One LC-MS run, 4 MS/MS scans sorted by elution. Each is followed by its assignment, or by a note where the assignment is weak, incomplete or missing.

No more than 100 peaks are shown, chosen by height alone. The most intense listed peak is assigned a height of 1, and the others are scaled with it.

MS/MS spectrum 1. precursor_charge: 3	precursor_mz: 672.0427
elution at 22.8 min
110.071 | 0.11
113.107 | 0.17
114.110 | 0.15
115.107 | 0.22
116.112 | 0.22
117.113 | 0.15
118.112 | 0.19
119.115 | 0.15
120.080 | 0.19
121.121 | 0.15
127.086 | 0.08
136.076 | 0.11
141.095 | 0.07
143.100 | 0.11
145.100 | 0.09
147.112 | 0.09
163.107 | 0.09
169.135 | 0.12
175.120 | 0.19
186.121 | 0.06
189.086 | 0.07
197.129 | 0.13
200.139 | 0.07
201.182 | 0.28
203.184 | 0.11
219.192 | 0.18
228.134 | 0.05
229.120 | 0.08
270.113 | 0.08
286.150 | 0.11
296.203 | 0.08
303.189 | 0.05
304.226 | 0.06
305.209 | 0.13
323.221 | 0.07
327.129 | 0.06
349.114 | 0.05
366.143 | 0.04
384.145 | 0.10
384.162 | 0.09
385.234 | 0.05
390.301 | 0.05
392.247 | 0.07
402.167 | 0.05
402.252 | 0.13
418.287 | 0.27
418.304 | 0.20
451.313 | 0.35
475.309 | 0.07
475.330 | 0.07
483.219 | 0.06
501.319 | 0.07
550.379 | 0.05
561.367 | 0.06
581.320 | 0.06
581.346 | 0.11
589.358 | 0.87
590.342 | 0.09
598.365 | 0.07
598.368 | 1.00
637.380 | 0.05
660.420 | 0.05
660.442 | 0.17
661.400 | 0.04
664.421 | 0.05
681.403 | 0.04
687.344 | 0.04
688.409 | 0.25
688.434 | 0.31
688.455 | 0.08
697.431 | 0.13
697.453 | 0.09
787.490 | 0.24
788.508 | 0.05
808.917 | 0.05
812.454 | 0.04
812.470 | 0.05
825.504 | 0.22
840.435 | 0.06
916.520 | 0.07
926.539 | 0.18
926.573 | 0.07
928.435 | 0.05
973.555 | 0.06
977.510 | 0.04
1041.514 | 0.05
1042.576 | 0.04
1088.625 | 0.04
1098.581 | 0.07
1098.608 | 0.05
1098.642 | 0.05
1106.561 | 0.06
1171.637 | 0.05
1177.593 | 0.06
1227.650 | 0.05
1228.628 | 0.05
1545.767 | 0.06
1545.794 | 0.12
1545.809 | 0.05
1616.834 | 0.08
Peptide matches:
* [iTRAQ8plex]-LGNVVEGN[Deamidated]TQVPVVQR (confidence 98%)
Calculated mass: 2013.1162 Da; Mass error: -4.9 ppm; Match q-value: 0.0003
Explained peaks:
- reporter, 113.107
- reporter, 114.110
- reporter, 115.107
- reporter, 116.112
- reporter, 117.113
- reporter, 118.112
- reporter, 119.115
- reporter, 121.121
- int(VP-CO), 169.135
- y1, 175.120
- int(VP), 197.129
- int(QV-CO), 200.139
- int(QV), 228.134
- int(VE), 229.120
- y2-NH3, 286.150
- a1, 390.301
- y3, 402.252
- b1, 418.304
- b2, 475.309
- y4, 501.319
- a3, 561.367
- y5-NH3, 581.346
- b3, 589.358
- y5, 598.368
- b4, 688.434
- y6, 697.431
- b5, 787.490
- y7, 825.504
- y8, 926.539
- b7, 973.555
- y10, 1098.581
- b9-H2O, 1171.637
- y11, 1227.650

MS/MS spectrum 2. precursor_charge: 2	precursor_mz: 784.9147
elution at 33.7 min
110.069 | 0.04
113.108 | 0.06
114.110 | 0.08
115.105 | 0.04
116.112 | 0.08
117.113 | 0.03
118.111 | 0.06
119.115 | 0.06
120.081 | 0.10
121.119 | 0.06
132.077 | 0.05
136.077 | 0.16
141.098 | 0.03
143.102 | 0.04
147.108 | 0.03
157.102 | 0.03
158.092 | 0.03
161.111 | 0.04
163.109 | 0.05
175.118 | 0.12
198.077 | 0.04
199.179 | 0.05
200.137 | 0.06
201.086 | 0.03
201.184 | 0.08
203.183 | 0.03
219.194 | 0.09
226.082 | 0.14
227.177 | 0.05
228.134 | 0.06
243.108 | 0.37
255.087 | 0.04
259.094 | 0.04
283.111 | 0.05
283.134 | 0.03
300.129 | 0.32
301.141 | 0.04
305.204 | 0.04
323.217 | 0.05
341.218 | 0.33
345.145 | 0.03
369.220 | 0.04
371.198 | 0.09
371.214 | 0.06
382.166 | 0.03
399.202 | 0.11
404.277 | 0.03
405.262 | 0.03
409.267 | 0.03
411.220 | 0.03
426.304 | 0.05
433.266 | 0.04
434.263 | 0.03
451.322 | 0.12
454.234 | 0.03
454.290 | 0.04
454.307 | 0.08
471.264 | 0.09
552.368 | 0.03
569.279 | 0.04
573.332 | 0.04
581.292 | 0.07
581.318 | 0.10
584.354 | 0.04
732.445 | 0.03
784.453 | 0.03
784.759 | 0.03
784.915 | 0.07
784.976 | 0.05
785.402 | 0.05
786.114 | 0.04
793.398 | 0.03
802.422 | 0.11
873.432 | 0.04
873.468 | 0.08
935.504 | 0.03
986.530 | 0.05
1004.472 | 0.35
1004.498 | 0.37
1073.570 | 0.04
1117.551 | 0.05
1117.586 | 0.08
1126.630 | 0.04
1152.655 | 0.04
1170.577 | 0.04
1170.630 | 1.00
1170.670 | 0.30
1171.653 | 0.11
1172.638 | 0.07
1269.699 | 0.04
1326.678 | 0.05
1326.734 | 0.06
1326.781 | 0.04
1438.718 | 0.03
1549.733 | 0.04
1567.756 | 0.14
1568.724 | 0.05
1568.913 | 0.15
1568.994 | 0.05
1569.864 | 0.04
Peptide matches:
* NQGVPSLASMLPGAAR (confidence 99%)
Calculated mass: 1567.8141 Da; Mass error: +0.5 ppm; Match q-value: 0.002
Explained peaks:
- reporter, 113.108
- reporter, 114.110
- reporter, 115.105
- reporter, 116.112
- reporter, 117.113
- reporter, 118.111
- reporter, 119.115
- reporter, 121.119
- y1-NH3, 158.092
- y1, 175.118
- b2-NH3, 226.082
- b2, 243.108
- b3, 300.129
- b4-NH3, 382.166
- b4, 399.202
- y5-NH3, 454.234
- y5, 471.264
- y6, 584.354
- prec 2+, 784.915
- y8, 802.422
- y9, 873.468
- y10, 986.530
- y11, 1073.570
- y12, 1170.630
- y13, 1269.699
- y14, 1326.734

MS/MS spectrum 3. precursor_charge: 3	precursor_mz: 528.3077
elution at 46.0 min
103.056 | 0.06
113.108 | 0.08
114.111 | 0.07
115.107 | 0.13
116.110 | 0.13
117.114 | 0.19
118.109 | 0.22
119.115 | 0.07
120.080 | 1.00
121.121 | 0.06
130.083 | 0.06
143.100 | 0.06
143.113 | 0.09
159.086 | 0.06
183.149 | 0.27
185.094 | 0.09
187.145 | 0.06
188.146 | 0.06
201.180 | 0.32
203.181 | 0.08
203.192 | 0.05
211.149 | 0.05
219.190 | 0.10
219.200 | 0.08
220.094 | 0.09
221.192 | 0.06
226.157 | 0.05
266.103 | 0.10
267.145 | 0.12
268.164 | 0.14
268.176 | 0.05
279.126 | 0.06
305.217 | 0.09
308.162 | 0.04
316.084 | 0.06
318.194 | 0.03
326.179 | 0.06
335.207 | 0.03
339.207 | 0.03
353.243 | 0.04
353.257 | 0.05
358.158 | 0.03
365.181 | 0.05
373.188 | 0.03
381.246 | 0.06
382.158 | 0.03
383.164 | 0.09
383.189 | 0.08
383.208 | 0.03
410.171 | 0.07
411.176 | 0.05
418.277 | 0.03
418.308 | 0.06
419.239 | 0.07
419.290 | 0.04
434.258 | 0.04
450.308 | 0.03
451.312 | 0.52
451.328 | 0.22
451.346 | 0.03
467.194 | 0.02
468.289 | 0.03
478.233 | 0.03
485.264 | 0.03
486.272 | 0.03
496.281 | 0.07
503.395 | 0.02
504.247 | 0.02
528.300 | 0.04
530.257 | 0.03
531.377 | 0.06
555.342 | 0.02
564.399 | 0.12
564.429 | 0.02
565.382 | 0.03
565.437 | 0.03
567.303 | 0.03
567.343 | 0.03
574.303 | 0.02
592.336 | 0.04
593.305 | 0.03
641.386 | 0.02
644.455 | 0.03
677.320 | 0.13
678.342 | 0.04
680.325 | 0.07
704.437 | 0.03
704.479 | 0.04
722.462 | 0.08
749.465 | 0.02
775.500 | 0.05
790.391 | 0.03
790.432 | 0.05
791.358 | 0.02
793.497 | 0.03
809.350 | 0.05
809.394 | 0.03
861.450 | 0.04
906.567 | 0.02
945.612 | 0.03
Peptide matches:
* FFDPLGLAGTIK[iTRAQ8plex] (confidence 99%)
Calculated mass: 1581.9073 Da; Mass error: -3.8 ppm; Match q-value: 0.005
Explained peaks:
- reporter, 113.108
- reporter, 114.111
- reporter, 115.107
- reporter, 116.110
- reporter, 117.114
- reporter, 118.109
- reporter, 119.115
- reporter, 121.121
- y1 2+, 226.157
- a2, 267.145
- int(PLG), 268.164
- int(PLGL), 381.246
- int(DPLG), 383.189
- b3, 410.171
- y1, 451.312
- prec 3+, 528.300
- y2, 564.399
- b6, 677.320
- y4, 722.462
- y5-H2O, 775.500
- b7, 790.391
- y5, 793.497
- b8, 861.450
- y6, 906.567

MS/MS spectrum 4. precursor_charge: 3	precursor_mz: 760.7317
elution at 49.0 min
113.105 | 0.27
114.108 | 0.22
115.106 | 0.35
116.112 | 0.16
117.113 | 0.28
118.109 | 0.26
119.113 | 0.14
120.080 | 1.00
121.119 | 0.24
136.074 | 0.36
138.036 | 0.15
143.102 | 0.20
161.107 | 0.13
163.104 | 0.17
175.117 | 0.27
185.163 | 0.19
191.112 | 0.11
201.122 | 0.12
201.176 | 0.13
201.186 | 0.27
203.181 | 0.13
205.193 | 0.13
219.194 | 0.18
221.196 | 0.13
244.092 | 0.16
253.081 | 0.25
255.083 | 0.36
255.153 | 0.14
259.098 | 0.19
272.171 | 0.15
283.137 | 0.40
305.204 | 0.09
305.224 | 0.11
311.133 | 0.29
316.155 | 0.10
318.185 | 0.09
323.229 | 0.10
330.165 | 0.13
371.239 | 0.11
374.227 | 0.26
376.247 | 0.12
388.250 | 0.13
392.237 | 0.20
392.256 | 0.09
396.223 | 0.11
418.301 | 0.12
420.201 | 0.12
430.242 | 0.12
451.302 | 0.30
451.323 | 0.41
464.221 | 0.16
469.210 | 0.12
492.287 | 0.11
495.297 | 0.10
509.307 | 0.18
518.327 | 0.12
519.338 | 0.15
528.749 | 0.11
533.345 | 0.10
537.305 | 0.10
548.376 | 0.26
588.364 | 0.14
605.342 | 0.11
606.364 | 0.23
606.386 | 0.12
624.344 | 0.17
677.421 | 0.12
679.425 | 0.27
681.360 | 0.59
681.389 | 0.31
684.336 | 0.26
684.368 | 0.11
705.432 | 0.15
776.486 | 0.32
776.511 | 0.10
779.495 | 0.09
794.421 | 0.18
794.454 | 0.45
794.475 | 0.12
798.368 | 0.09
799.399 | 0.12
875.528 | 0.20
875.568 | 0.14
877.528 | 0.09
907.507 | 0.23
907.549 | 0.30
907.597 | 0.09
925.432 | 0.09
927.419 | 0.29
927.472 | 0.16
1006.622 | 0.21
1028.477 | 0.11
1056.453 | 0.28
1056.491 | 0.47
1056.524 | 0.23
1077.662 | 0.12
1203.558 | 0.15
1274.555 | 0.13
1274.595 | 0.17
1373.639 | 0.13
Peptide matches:
* [iTRAQ8plex]-SYENEEFAVLLGN[Ammonia-loss]GVVPR (confidence 70%)
Explained peaks:
- reporter, 113.105
- reporter, 114.108
- reporter, 115.106
- reporter, 116.112
- reporter, 117.113
- reporter, 118.109
- reporter, 119.113
- reporter, 121.119
- Imm-Y, 136.074
- y1, 175.117
- y2, 272.171
- int(GN[Ammonia-loss]GV), 311.133
- y3, 371.239
- b1, 392.237
- y10-NH3 2+, 495.297
- b2-H2O, 537.305
- y6, 624.344
- y7, 681.360
- b3, 684.336
- y8, 794.454
- y9, 907.549
- b5, 927.419
- y10, 1006.622
- a6, 1028.477
- b6, 1056.491
- y11, 1077.662
- b7, 1203.558
- b8, 1274.595
- b9, 1373.639

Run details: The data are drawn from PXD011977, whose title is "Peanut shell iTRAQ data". Sample from Arachis hypogaea. iTRAQ-labelled peptides pooled, fractionated by high-pH (pH 9.8) reversed-phase HPLC on a Prominence system, fractions analysed on a TripleTOF 5600. The sample: run type: fraction series; material: shell; extract: high-pH reversed-phase peptide fraction; itraq channels: mixed treatment conditions. Protein digestion was performed with trypsin. For these measurements the instrument was TripleTOF 5600.